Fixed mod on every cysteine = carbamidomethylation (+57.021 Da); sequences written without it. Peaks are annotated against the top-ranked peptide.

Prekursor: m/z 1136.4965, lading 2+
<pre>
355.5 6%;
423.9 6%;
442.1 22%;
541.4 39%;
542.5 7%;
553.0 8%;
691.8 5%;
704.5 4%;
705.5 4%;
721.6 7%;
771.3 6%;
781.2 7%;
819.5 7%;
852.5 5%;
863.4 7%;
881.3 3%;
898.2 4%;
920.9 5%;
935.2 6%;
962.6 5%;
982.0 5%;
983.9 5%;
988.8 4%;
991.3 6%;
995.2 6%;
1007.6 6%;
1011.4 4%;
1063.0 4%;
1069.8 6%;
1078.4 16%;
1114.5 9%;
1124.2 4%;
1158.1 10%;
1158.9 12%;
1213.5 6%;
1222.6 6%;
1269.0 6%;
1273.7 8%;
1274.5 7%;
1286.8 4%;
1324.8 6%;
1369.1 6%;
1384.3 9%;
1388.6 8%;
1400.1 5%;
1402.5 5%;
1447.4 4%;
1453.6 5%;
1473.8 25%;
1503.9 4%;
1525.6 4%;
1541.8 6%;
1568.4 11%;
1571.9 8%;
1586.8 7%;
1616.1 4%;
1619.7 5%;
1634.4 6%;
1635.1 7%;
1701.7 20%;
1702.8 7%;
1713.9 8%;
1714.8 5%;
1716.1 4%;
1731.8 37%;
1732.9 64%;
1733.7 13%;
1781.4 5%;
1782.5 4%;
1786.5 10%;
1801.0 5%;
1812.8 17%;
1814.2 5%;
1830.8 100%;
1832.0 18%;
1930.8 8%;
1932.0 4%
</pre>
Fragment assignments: y4 (442.1) | y5 +V (541.4) | y6 +Y (704.5) | y7 +D (819.5) | y9 +GD (991.3) | y11 +DS(+79.97) (1273.7) | y12 +E (1402.5) | y13 +A (1473.8) | y14 +L (1586.8) | y15 +D (1701.7) | b11 (1114.5) | b14 +S(+79.97)GD (1453.6) | b15 +D (1568.4) | b16 +Y (1731.8) | b17 +V (1830.8) | b9-18 (852.5) | b16-18 (1713.9) | b17-98 (1732.9) | b17-18 (1812.8) | b19-98 (1930.8) | y5 iso1 (542.5) | b16-18 iso1 (1714.8) | b17-98 iso1 (1733.7) | b17 iso1 (1832.0)
Putative peptide: AAVETVDLAEDS(+79.97)GDDYVPTPK [very strong]
PTMs: phosphorylation on S12 | Mass error: -2.1 ppm | Bond coverage: 11 of 20 | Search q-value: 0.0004 | Order not fixed by the main ion series: A1-V6, G13-D14, P18-K21

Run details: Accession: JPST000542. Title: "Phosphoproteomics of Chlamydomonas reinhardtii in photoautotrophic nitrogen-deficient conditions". The study asks which phosphorylation events depend on the kinase TAR1 in Chlamydomonas reinhardtii under photoautotrophic nitrogen-deficient conditions with air containing 5% CO2. Wild type, the tar1-1 mutant and a third line (C1, probably a complemented line) were sampled at 0, 0.5 and 6 h, with four replicates each, for phosphoproteomics. Proteolysis was carried out with trypsin. The spectra were recorded on LTQ Orbitrap. Fragments were measured at unit resolution, so match them within 0.5 m/z.